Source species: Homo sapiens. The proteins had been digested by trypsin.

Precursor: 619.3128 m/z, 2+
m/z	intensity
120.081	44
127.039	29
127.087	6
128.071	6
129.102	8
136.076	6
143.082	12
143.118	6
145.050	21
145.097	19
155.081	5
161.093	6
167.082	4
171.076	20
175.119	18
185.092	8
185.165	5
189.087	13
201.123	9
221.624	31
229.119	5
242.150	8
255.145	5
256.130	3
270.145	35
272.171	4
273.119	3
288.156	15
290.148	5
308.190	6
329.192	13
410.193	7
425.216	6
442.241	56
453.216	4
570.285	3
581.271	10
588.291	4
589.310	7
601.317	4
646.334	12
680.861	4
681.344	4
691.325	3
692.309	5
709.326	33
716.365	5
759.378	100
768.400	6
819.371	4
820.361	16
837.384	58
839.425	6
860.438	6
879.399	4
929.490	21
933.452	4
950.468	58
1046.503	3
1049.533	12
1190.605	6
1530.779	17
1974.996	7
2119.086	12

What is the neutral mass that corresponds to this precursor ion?
Neutral mass = 2 × (m/z − 1.00728) = 1236.611 Da.

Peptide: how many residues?
10 residues.

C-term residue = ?
Arginine, symbol R.

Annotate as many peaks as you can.
175.119: y1; 290.148: y2; 453.216: y3; 581.271: y4; 709.326: y5; 837.384: y6; 950.468: y7; 1049.533: y8; 189.087: b2; 288.156: b3; 273.119: y2-NH3; 692.309: y5-NH3; 820.361: y6-NH3; 933.452: y7-NH3; 171.076: b2-H2O; 270.145: b3-H2O; 768.400: b7-NH3; 161.093: a2; 136.076: Imm-Y

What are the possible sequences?
STVLQQQYN[Deamidated]R
Chance of being right: 99%

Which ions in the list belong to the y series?
y1, y2, y3, y4, y5, y6, y7 and y8.

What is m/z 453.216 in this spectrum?
The peak at m/z 453.216 is the ion y3, which here means the last 3 residues (YNR), charge 1+.